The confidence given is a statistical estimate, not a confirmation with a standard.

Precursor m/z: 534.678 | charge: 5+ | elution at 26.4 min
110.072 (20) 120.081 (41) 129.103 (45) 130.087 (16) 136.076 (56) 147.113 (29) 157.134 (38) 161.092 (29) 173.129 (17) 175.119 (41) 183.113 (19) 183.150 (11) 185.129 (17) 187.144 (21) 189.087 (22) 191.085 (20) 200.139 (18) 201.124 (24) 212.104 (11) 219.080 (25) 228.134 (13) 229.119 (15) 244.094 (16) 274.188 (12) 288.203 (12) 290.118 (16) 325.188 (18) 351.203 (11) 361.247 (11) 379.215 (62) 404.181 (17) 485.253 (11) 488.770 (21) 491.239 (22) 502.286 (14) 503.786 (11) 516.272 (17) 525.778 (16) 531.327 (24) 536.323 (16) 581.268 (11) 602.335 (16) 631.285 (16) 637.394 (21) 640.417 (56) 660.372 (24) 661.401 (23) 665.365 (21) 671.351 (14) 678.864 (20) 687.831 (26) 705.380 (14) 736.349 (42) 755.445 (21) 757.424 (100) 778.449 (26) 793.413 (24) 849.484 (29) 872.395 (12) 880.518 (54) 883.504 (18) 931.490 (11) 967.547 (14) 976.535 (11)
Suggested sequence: LDAGHTVYQVSQAEKDAVPEEVKR, probability 0.90
Modifications: none | Monoisotopic mass: 2668.3457 Da | Intensity explained: 27% | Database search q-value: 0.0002 | Protein: von Willebrand factor A domain-containing protein 8 (VWA8, A3KMH1) | Location: 1590-1613 | Neutral mass: 2668.354 Da
Annotation:
m/z 110.072: imm. H
m/z 136.076: imm. Y
m/z 175.119: y1
m/z 201.124: a2
m/z 229.119: b2
m/z 244.094: int(DAG)
m/z 379.215: y6^2+
m/z 531.327: y4
m/z 660.372: y5
m/z 757.424: y6
m/z 793.413: y14^2+

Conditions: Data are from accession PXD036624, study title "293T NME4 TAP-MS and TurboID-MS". The analysed material came from Homo sapiens. Sample conditions: strain: HEK293T; material: cells; treatment: bait: NME4. Digestion protease: trypsin. How were the spectra acquired? On Q Exactive HF, using HCD.